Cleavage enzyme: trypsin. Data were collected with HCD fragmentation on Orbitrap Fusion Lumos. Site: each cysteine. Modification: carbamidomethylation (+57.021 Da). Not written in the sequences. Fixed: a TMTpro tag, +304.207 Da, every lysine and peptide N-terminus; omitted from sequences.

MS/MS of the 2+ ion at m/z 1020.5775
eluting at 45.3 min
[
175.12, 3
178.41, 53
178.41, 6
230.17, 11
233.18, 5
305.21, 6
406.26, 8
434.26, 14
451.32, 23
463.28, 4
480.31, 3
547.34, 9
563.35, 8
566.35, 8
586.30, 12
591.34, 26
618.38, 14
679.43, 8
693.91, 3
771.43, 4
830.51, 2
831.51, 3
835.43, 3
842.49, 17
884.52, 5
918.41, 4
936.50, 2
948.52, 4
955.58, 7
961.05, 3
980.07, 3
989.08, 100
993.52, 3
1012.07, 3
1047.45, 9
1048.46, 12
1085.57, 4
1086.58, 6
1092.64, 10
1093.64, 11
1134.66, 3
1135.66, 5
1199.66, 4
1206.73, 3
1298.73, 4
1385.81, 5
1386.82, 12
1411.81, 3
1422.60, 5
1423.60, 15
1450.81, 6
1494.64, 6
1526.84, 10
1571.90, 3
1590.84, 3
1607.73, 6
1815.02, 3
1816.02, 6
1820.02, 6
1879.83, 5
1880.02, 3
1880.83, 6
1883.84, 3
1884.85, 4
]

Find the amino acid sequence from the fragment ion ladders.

The neutral mass calculated from the precursor m/z 1020.5775 and charge 2+ is 2039.140 Da.

Series: y; read from: C-terminus; start: water plus a proton (19.018):
y1 451.32: +432.30 = K(+304.21)
y2 566.35: +115.03 = D
y3 679.43: +113.08 = L/I
y4 842.49: +163.06 = Y
y5 955.58: +113.09 = L/I
y6 1092.64: +137.06 = H
Remaining mass between the last y ion and MH+: 947.51 = residues not identified by this step

The b-ion series, read from the N-terminus, with a start of 1.007 (one proton):
b1 406.26: +405.25 = T with the terminal +304.21
b2 463.28: +57.02 = G
b3 591.34: +128.06 = Q
b5 835.43: +244.09 = a gap that fits M(+15.99) + P (order open)
b6 948.52: +113.09 = L/I
b7 1085.57: +137.05 = H

These steps get as far as TGQ[gap 244.09]LHLYLDK, leaving the gaps open. Leu and Ile weigh the same, so both are written L.

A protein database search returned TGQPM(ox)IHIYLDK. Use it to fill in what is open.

244.09: PM(ox), 244.088 by calculation
Whole peptide: calculated 2039.137 Da, measured 2039.140.

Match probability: 99%
Peak annotations:
b3	591.34
y1	451.32
y4	842.49
y6 13C	1093.64
y6	1092.64
a3	563.35
b1	406.26
y3	679.43
y2	566.35
y5	955.58
intact tag	305.21
y9-CH4SO	1385.81
b6-CH4SO	884.52
b7	1085.57
b5-CH4SO	771.43
b2	463.28
b6	948.52
b8-CH4SO	1134.66
b5	835.43